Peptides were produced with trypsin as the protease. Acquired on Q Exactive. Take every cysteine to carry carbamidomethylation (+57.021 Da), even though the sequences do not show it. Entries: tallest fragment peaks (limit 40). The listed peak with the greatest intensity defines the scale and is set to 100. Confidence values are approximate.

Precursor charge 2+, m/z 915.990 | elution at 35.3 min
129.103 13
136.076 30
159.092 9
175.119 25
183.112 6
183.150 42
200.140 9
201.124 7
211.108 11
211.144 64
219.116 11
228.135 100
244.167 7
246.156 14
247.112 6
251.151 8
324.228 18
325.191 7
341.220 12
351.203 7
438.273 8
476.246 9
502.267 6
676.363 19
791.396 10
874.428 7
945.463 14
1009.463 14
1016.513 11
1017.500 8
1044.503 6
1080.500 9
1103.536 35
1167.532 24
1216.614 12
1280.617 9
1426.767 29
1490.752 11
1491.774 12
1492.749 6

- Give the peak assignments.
  y1+ +R (175.119); y2+ +A (246.156); y4+ +TE (476.246); y6+ +TV (676.363); y7+ +D (791.396); y9+ +AM[Oxidation] (1009.463); y10+ +A (1080.500); y11+ +S (1167.532); y12+ +I (1280.617); y14+ +PL (1490.752); b2+ +IN (228.135); b3+ +I (341.220); b4+ +P (438.273); y8-CH4SO+ (874.428); y9-CH4SO+ (945.463); y11-CH4SO+ (1103.536); y12-CH4SO+ (1216.614); b2-NH3+ (211.108); a2+ (200.140); int. IS-H2O (183.112); int. IP-CO (183.150); int. IS (201.124); int. IP (211.144); int. IPL (324.228); int. NIP (325.191)

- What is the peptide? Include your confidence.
  INIPLISAAM[Oxidation]DTVTEAR
Posterior probability: 99%

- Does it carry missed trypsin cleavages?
  Missed cleavages: none.

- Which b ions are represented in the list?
  b2, b3 and b4.

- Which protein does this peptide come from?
  Inosine-5'-monophosphate dehydrogenase (guaB, A0A0K2G9X3), residues 41 to 57.